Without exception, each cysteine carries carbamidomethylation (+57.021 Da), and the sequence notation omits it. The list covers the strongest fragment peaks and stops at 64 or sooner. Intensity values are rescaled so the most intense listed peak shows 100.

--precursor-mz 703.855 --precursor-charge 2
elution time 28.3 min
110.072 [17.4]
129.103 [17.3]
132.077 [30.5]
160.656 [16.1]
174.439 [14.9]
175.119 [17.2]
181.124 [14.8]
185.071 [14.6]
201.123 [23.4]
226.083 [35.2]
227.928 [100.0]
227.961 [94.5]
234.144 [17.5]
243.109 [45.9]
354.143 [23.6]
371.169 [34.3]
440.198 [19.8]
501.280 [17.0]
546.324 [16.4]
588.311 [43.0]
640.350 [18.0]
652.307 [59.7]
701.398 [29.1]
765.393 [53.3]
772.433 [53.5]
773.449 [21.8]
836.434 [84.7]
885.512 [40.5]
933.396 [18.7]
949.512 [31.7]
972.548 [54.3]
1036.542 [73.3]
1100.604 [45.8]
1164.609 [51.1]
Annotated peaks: 175.119 -> y1, 652.307 -> y6, 765.393 -> y7, 836.434 -> y8, 949.512 -> y9, 1036.542 -> y10, 1164.609 -> y11, 243.109 -> b2, 371.169 -> b3, 501.280 -> y5-CH4SO, 588.311 -> y6-CH4SO, 701.398 -> y7-CH4SO, 772.433 -> y8-CH4SO, 885.512 -> y9-CH4SO, 972.548 -> y10-CH4SO, 1100.604 -> y11-CH4SO, 226.083 -> b2-NH3, 354.143 -> b3-NH3, 201.123 -> internal SL
Possible identities:
1. NQQSLAISSM[+15.9949]GVR [99%]
Molecular formula: C56H99N19O21S | Backbone bonds with an ion: 7 of 12 | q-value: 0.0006 | Neutral mass: 1405.695 Da

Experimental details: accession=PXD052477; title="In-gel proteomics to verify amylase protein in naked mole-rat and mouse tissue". The study covers Mus musculus and Heterocephalus glaber. Recorded for this sample: extract: in-gel tryptic digest. Protein cleavage by trypsin. Tandem mass spectra were obtained on Orbitrap Exploris 480 by means of HCD fragmentation.